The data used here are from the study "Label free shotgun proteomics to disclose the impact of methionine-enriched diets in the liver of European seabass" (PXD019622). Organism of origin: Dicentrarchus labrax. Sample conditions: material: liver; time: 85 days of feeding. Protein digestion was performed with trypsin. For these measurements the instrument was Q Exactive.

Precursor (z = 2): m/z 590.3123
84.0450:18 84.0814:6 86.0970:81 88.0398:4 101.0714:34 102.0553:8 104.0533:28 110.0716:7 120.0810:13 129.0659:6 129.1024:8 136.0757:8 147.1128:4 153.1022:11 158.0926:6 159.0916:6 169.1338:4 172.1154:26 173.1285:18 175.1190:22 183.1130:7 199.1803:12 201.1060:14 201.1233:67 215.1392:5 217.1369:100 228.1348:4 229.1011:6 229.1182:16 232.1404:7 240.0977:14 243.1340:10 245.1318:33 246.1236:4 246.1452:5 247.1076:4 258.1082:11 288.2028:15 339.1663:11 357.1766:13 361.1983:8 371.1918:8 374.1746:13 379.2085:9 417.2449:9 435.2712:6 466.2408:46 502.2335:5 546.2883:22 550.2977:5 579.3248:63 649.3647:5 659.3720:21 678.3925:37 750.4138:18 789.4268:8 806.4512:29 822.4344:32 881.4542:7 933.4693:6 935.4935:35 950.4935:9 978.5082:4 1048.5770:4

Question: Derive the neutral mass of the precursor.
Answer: Using (m/z − 1.00728) × 2, the mass is 1178.610 Da.

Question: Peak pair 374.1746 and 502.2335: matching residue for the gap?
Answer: The observed gap, 128.0589, agrees with the residue mass of glutamine (Q), 128.0586.

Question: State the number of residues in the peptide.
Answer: Residues: 10.

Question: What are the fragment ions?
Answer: 175.1190: y1+ +R, 232.1404: y2+ +G, 379.2085: y3+ +F, 466.2408: y4+ +S, 579.3248: y5+ +L, 678.3925: y6+ +V, 806.4512: y7+ +Q, 935.4935: y8+ +E, 1048.5770: y9+ +L, 245.1318: b2+ +ML, 374.1746: b3+ +E, 502.2335: b4+ +Q, 158.0926: y1-NH3+, 361.1983: y3-H2O+, 789.4268: y7-NH3+, 217.1369: a2+, 173.1285: internal LS-CO, 183.1130: internal LS-H2O, 201.1233: internal LS, 215.1392: internal LE-CO, 228.1348: internal QV, 240.0977: internal EQ-H2O, 243.1340: internal LE, 258.1082: internal EQ, 339.1663: internal EQV-H2O, 357.1766: internal EQV, 371.1918: internal LEQ, 84.0450: imm. E-H2O, 86.0970: imm. L/I, 101.0714: imm. Q, 102.0553: imm. E, 104.0533: imm. M, 120.0810: imm. F

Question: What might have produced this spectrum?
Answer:
* MLEQVLSFGR (confident)

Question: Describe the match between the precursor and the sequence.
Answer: The expected m/z is 590.3132, making the error -1.5 ppm.

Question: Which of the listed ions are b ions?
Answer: b2, b3 and b4.